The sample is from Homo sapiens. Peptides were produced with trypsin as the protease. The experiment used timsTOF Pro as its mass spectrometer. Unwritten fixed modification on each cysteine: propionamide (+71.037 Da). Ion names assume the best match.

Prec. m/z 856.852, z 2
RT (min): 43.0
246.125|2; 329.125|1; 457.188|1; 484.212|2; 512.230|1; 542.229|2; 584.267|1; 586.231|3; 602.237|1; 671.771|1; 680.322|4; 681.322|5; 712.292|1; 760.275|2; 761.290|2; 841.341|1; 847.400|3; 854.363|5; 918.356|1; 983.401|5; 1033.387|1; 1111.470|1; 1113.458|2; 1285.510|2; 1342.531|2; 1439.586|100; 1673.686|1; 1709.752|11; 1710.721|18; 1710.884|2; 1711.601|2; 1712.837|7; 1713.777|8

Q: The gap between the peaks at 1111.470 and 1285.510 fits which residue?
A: The observed gap, 174.040, agrees with the residue mass of cysteine (C) with propionamide, 174.046.

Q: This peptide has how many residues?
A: Its length is 13 residues.

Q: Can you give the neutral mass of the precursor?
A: Neutral mass = 2 × (m/z − 1.00728) = 1711.689 Da.

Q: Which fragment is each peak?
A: 512.230 -> y3 +CYR, 680.322 -> y5 +PA, 854.363 -> y6 +C, 983.401 -> y7 +E, 1111.470 -> y8 +Q, 1285.510 -> y9 +C, 1342.531 -> y10 +G, 671.771 -> y10^2, 1439.586 -> y11 +P, 602.237 -> b5, 1033.387 -> b8 +QEC, 712.292 -> b6-H2O, 841.341 -> b7-H2O, 246.125 -> a2, 329.125 -> int PGC, 457.188 -> int PGCQ, 586.231 -> int PGCQE, 760.275 -> int PGCQEC

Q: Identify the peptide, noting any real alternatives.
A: SWPGCQECPACYR
Conf.: almost certain

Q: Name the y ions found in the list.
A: y3, y5, y6, y7, y8, y9, y10 and y11.

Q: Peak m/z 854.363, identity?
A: m/z 854.363 is due to y6, that is, the last 6 residues (CPACYR), charge 1+.